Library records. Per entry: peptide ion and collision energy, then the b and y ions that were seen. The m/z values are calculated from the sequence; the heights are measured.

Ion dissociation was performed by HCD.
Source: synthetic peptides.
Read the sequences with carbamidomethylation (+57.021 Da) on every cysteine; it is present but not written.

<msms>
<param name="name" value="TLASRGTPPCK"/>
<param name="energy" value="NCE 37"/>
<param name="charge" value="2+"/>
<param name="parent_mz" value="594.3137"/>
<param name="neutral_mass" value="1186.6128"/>
<ms2>
  <ion mz="147.113" intensity="27" ion="y1"/>
  <ion mz="215.139" intensity="34" ion="b2"/>
  <ion mz="286.176" intensity="3" ion="b3"/>
  <ion mz="307.143" intensity="11" ion="y2"/>
  <ion mz="344.193" intensity="15" ion="b7++"/>
  <ion mz="392.719" intensity="19" ion="b8++"/>
  <ion mz="404.196" intensity="33" ion="y3"/>
  <ion mz="441.246" intensity="5" ion="b9++"/>
  <ion mz="487.248" intensity="7" ion="y9++"/>
  <ion mz="501.249" intensity="68" ion="y4"/>
  <ion mz="529.309" intensity="5" ion="b5"/>
  <ion mz="543.790" intensity="8" ion="y10++"/>
  <ion mz="586.331" intensity="8" ion="b6"/>
  <ion mz="687.378" intensity="100" ion="b7"/>
  <ion mz="784.431" intensity="3" ion="b8"/>
  <ion mz="902.451" intensity="12" ion="y8"/>
  <ion mz="973.488" intensity="43" ion="y9"/>
  <ion mz="1041.515" intensity="16" ion="b10"/>
  <ion mz="1086.572" intensity="2" ion="y10"/>
</ms2>
</msms>

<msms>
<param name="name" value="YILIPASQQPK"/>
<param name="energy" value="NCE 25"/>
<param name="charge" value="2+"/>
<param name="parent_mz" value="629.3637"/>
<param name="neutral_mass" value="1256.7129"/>
<ms2>
  <ion mz="147.113" intensity="1" ion="y1"/>
  <ion mz="244.166" intensity="1" ion="y2"/>
  <ion mz="277.155" intensity="30" ion="b2"/>
  <ion mz="372.224" intensity="1" ion="y3"/>
  <ion mz="378.206" intensity="12" ion="y7++"/>
  <ion mz="390.239" intensity="52" ion="b3"/>
  <ion mz="434.748" intensity="2" ion="y8++"/>
  <ion mz="491.290" intensity="1" ion="y9++"/>
  <ion mz="500.283" intensity="1" ion="y4"/>
  <ion mz="503.323" intensity="8" ion="b4"/>
  <ion mz="547.832" intensity="1" ion="y10++"/>
  <ion mz="587.315" intensity="1" ion="y5"/>
  <ion mz="600.376" intensity="1" ion="b5"/>
  <ion mz="658.352" intensity="1" ion="y6"/>
  <ion mz="671.413" intensity="1" ion="b6"/>
  <ion mz="755.405" intensity="100" ion="y7"/>
  <ion mz="758.445" intensity="1" ion="b7"/>
  <ion mz="868.489" intensity="10" ion="y8"/>
  <ion mz="981.573" intensity="16" ion="y9"/>
  <ion mz="1014.562" intensity="1" ion="b9"/>
  <ion mz="1094.657" intensity="1" ion="y10"/>
</ms2>
</msms>

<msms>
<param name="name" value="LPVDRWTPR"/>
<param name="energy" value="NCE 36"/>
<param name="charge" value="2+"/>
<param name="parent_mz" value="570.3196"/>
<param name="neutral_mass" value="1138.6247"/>
<ms2>
  <ion mz="175.119" intensity="50" ion="y1"/>
  <ion mz="211.144" intensity="21" ion="b2"/>
  <ion mz="272.172" intensity="23" ion="y2"/>
  <ion mz="358.204" intensity="100" ion="y5++"/>
  <ion mz="415.717" intensity="6" ion="y6++"/>
  <ion mz="513.778" intensity="56" ion="y8++"/>
  <ion mz="559.299" intensity="31" ion="y4"/>
  <ion mz="581.341" intensity="7" ion="b5"/>
  <ion mz="868.468" intensity="10" ion="b7"/>
</ms2>
</msms>

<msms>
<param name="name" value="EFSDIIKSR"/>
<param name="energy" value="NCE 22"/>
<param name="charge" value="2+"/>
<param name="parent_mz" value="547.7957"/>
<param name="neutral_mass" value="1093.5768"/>
<ms2>
  <ion mz="175.119" intensity="8" ion="y1"/>
  <ion mz="262.151" intensity="22" ion="y2"/>
  <ion mz="277.118" intensity="27" ion="b2"/>
  <ion mz="308.711" intensity="6" ion="y5++"/>
  <ion mz="364.150" intensity="5" ion="b3"/>
  <ion mz="366.224" intensity="8" ion="y6++"/>
  <ion mz="390.246" intensity="36" ion="y3"/>
  <ion mz="409.740" intensity="52" ion="y7++"/>
  <ion mz="479.177" intensity="14" ion="b4"/>
  <ion mz="483.274" intensity="53" ion="y8++"/>
  <ion mz="503.330" intensity="57" ion="y4"/>
  <ion mz="592.261" intensity="15" ion="b5"/>
  <ion mz="616.414" intensity="26" ion="y5"/>
  <ion mz="705.345" intensity="8" ion="b6"/>
  <ion mz="731.441" intensity="23" ion="y6"/>
  <ion mz="818.473" intensity="100" ion="y7"/>
</ms2>
</msms>

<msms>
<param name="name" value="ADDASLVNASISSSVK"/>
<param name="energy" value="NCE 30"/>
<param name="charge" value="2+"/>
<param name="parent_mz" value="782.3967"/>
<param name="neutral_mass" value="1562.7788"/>
<ms2>
  <ion mz="147.113" intensity="23" ion="y1"/>
  <ion mz="187.071" intensity="24" ion="b2"/>
  <ion mz="302.098" intensity="42" ion="b3"/>
  <ion mz="373.135" intensity="18" ion="b4"/>
  <ion mz="460.167" intensity="15" ion="b5"/>
  <ion mz="507.277" intensity="24" ion="y5"/>
  <ion mz="573.251" intensity="15" ion="b6"/>
  <ion mz="689.365" intensity="12" ion="y14++"/>
  <ion mz="707.393" intensity="26" ion="y7"/>
  <ion mz="778.430" intensity="20" ion="y8"/>
  <ion mz="892.473" intensity="100" ion="y9"/>
  <ion mz="991.542" intensity="90" ion="y10"/>
  <ion mz="1104.626" intensity="32" ion="y11"/>
  <ion mz="1191.658" intensity="27" ion="y12"/>
</ms2>
</msms>

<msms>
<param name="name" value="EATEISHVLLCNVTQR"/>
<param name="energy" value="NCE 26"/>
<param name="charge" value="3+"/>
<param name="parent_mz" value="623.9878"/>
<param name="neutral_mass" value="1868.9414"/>
<ms2>
  <ion mz="175.119" intensity="12" ion="y1"/>
  <ion mz="201.087" intensity="23" ion="b2"/>
  <ion mz="202.616" intensity="1" ion="y3++"/>
  <ion mz="252.150" intensity="4" ion="y4++"/>
  <ion mz="302.135" intensity="4" ion="b3"/>
  <ion mz="303.178" intensity="11" ion="y2"/>
  <ion mz="309.172" intensity="3" ion="y5++"/>
  <ion mz="384.680" intensity="1" ion="b7++"/>
  <ion mz="389.187" intensity="29" ion="y6++"/>
  <ion mz="404.225" intensity="100" ion="y3"/>
  <ion mz="431.177" intensity="4" ion="b4"/>
  <ion mz="434.214" intensity="3" ion="b8++"/>
  <ion mz="445.729" intensity="16" ion="y7++"/>
  <ion mz="490.756" intensity="3" ion="b9++"/>
  <ion mz="502.271" intensity="4" ion="y8++"/>
  <ion mz="503.294" intensity="31" ion="y4"/>
  <ion mz="544.261" intensity="1" ion="b5"/>
  <ion mz="547.298" intensity="3" ion="b10++"/>
  <ion mz="617.337" intensity="78" ion="y5"/>
  <ion mz="620.335" intensity="11" ion="y10++"/>
  <ion mz="627.313" intensity="3" ion="b11++"/>
  <ion mz="663.851" intensity="48" ion="y11++"/>
  <ion mz="684.335" intensity="1" ion="b12++"/>
  <ion mz="720.393" intensity="41" ion="y12++"/>
  <ion mz="733.869" intensity="4" ion="b13++"/>
  <ion mz="777.367" intensity="84" ion="y6"/>
  <ion mz="784.393" intensity="1" ion="b14++"/>
  <ion mz="784.914" intensity="33" ion="y13++"/>
  <ion mz="835.438" intensity="83" ion="y14++"/>
  <ion mz="867.421" intensity="10" ion="b8"/>
  <ion mz="870.957" intensity="7" ion="y15++"/>
  <ion mz="890.451" intensity="42" ion="y7"/>
  <ion mz="980.505" intensity="14" ion="b9"/>
  <ion mz="1003.535" intensity="19" ion="y8"/>
  <ion mz="1093.589" intensity="8" ion="b10"/>
  <ion mz="1102.604" intensity="5" ion="y9"/>
  <ion mz="1253.620" intensity="2" ion="b11"/>
  <ion mz="1367.662" intensity="1" ion="b12"/>
</ms2>
</msms>

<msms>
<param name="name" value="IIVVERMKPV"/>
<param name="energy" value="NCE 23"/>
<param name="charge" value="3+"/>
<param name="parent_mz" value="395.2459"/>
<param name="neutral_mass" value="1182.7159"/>
<ms2>
  <ion mz="118.086" intensity="1" ion="y1"/>
  <ion mz="215.139" intensity="33" ion="y2"/>
  <ion mz="227.175" intensity="11" ion="b2"/>
  <ion mz="315.691" intensity="1" ion="y5++"/>
  <ion mz="326.244" intensity="1" ion="b3"/>
  <ion mz="343.234" intensity="1" ion="y3"/>
  <ion mz="380.213" intensity="1" ion="y6++"/>
  <ion mz="429.747" intensity="14" ion="y7++"/>
  <ion mz="474.274" intensity="1" ion="y4"/>
  <ion mz="479.281" intensity="100" ion="y8++"/>
  <ion mz="535.823" intensity="39" ion="y9++"/>
  <ion mz="630.376" intensity="1" ion="y5"/>
  <ion mz="759.418" intensity="8" ion="y6"/>
  <ion mz="858.487" intensity="10" ion="y7"/>
  <ion mz="957.555" intensity="1" ion="y8"/>
</ms2>
</msms>

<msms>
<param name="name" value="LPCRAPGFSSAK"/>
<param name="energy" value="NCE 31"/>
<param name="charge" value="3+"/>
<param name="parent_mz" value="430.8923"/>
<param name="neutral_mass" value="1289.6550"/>
<ms2>
  <ion mz="147.113" intensity="16" ion="y1"/>
  <ion mz="211.144" intensity="4" ion="b2"/>
  <ion mz="218.150" intensity="6" ion="y2"/>
  <ion mz="299.660" intensity="1" ion="b5++"/>
  <ion mz="305.182" intensity="4" ion="y3"/>
  <ion mz="347.182" intensity="2" ion="y7++"/>
  <ion mz="392.214" intensity="6" ion="y4"/>
  <ion mz="460.751" intensity="3" ion="y9++"/>
  <ion mz="539.282" intensity="3" ion="y5"/>
  <ion mz="540.766" intensity="41" ion="y10++"/>
  <ion mz="589.293" intensity="100" ion="y11++"/>
  <ion mz="596.304" intensity="4" ion="y6"/>
  <ion mz="693.357" intensity="6" ion="y7"/>
</ms2>
</msms>